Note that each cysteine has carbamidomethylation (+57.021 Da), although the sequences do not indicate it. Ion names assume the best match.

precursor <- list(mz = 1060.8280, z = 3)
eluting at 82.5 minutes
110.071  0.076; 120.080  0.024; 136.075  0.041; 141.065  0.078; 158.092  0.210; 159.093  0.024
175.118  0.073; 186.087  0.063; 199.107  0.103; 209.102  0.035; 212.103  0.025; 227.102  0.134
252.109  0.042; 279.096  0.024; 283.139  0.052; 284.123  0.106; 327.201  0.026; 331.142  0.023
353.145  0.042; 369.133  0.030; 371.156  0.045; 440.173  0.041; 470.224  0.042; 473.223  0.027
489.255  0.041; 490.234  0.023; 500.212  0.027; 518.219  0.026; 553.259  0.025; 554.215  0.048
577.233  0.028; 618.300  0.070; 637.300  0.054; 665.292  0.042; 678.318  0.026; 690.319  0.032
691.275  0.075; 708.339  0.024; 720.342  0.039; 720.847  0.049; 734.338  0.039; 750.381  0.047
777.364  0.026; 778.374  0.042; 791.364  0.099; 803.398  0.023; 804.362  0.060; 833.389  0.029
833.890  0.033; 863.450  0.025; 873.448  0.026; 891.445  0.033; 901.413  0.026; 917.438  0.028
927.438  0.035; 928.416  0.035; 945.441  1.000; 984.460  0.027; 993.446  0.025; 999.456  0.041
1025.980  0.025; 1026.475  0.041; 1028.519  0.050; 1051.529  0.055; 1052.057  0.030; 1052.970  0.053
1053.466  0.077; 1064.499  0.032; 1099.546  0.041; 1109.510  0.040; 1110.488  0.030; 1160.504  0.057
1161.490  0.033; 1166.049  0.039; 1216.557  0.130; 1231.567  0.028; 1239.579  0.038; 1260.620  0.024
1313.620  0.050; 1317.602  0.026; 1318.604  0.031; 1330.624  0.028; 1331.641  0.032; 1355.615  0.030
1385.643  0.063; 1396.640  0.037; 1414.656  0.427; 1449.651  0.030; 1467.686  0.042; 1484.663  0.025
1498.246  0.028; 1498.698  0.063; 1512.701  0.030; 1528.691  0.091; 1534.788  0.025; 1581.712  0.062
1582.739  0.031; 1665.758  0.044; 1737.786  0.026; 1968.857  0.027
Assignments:
Imm-H: 110.071
Imm-F: 120.080
a2+: 158.092
Imm-W: 159.093
y1+: 175.118
b2+: 186.087
internal-PT: 199.107
internal-HA: 209.102
internal-NP: 212.103
internal-PE: 227.102
internal-HN: 252.109
b3+: 283.139
internal-PEG: 284.123
internal-HAC: 369.133
internal-PEGS: 371.156
internal-HACA: 440.173
internal-PTGVD: 470.224
y7++: 473.223
y3+: 489.255
y4+: 618.300
internal-PEGSFF: 665.292
y14++: 833.389
y14++ isotope: 833.890
y7-H2O+: 927.438
y7-NH3+: 928.416
y7+: 945.441
y18++: 1052.970
y18++ isotope: 1053.466
y19++: 1109.510
y20++: 1166.049
y10+: 1216.557
y21++: 1239.579
y11+: 1317.602
y11+ isotope: 1318.604
y12-H2O+: 1396.640
y12+: 1414.656
y25++: 1449.651
y13+: 1528.691
y14+: 1665.758
Top candidate: NAPEGSFFLLHACAHNPTGVDPTEEQWR
Confidence in the match: confident
Competing matches: none found
Theoretical neutral mass: 3179.4519 Da
Mass error: +3.2 ppm
Explained intensity: 60%
Cleavages seen: 15 of 27
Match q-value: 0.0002
Observed mass: 3179.462 Da

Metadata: Sample source (organism): Arabidopsis thaliana. Recorded for this sample: genotype: PRR9:PRR9-GFP transgenic; material: seedlings; treatment: blue light 40 µmol m-2 s-1; time: 5 h blue light from ZT0 (ZT5); medium: MS medium with 3% sucrose; extract: GFP-Trap immunoprecipitation of PRR9-GFP, on-bead trypsin digest. The digest was prepared with trypsin. Fragmentation was carried out by HCD, with Orbitrap Fusion Lumos as the instrument.